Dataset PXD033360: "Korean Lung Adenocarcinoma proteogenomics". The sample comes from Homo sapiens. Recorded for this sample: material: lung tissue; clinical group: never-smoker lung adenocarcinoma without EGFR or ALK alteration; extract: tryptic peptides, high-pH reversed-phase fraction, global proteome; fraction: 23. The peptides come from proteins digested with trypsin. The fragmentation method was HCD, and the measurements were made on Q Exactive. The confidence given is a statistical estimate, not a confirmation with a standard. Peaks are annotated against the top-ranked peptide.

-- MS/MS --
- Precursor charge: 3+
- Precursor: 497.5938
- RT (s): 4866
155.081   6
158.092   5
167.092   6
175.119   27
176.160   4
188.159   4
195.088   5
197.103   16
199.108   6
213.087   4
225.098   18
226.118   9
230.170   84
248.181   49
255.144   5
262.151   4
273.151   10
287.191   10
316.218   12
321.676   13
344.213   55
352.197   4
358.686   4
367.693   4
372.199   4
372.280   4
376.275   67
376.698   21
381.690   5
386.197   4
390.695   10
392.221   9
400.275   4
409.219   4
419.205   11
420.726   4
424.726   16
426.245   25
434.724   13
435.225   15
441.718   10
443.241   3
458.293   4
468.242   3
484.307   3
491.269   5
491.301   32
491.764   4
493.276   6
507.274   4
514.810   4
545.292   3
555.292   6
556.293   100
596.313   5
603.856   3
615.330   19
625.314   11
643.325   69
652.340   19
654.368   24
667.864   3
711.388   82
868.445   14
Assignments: HG-CO internal at 167.092; HG internal at 195.088; SH-CO internal at 197.103; PD internal at 213.087; SH internal at 225.098; cleaved tag at 230.170; a_1 at 316.218; b_1 at 344.213; y_1 at 376.275; b_5-H2O 2+ at 381.690; b_5 2+ at 390.695; b_6 2+ at 419.205; y_5 2+ at 424.726; y_6 2+ at 468.242; y_2 at 491.301; b_3 at 556.293; a_4 at 615.330; b_4-H2O at 625.314; b_4 at 643.325; y_3 at 654.368; y_4 at 711.388
ID: [TMT6plex]-NPDSHGYDK[TMT6plex] - 99%
Precursor error: +1.9 ppm
Bonds covered: 7 of 8
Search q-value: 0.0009
Protein: NADH dehydrogenase [ubiquinone] 1 beta subcomplex subunit 11, mitochondrial (NDUFB11, Q9NX14)
Residues: 70-78
Precursor neutral mass: 1489.760 Da